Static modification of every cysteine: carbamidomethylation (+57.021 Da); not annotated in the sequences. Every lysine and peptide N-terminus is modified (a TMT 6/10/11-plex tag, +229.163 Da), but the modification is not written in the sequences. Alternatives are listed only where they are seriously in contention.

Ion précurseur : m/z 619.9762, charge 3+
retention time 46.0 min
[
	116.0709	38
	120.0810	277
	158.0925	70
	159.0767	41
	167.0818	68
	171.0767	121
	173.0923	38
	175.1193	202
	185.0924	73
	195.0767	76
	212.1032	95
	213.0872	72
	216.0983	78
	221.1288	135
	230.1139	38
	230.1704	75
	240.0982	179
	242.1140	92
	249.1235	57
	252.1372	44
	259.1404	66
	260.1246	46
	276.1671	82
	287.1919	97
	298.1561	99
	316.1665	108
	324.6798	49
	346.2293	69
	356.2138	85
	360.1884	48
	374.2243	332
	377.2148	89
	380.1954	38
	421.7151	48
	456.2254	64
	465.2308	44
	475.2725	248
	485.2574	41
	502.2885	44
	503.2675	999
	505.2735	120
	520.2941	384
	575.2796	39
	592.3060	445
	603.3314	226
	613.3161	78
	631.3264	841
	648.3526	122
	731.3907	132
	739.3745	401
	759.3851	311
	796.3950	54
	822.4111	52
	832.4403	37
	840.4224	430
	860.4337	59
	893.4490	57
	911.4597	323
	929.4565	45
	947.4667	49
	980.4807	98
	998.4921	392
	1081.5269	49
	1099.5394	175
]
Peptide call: GSEQQTSATFSQTTR
Estimated confidence: 99%
Not ruled out: -
Mods: only the fixed ones
Elemental formula: C73[13C]4H125N22[15N]O30
Bonds covered: 14 of 14
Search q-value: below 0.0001
Protein: Eukaryotic translation initiation factor 4G1, isoform B (eIF4G1, A8DZ29)
Interpreted peaks: {"imm F": 120.0810, "y1-NH3": 158.0925, "int. SA": 159.0767, "int. AT": 173.0923, "y1": 175.1193, "int. QT-H2O": 212.1032, "int. SQ": 216.0983, "int. TF-CO": 221.1288, "int. QT": 230.1139, "tag ion": 230.1704, "int. TSA-H2O": 242.1140, "int. TF": 249.1235, "y2-NH3": 259.1404, "int. TSA": 260.1246, "y2": 276.1671, "b1": 287.1919, "a2": 346.2293, "b2-H2O": 356.2138, "y3-NH3": 360.1884, "b2": 374.2243, "y3": 377.2148, "a3": 475.2725, "b3-H2O": 485.2574, "b3": 503.2675, "y4": 505.2735, "y5-NH3": 575.2796, "y5": 592.3060, "a4": 603.3314, "b4-H2O": 613.3161, "b4": 631.3264, "a5": 731.3907, "y6": 739.3745, "b5": 759.3851, "y7-H2O": 822.4111, "a6": 832.4403, "y7": 840.4224, "b6": 860.4337, "y8-H2O": 893.4490, "y8": 911.4597, "b7-H2O": 929.4565, "b7": 947.4667, "y9-H2O": 980.4807, "y9": 998.4921, "y10-H2O": 1081.5269, "y10": 1099.5394}

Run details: Organism(s): Drosophila melanogaster. Recorded for this sample: extract: iPOND streptavidin pull-down of EdU-labelled nascent chromatin; multiplexed conditions: EdU pulse and thymidine chase replicates. The enzyme used for digestion was trypsin. Fragmentation technique: HCD.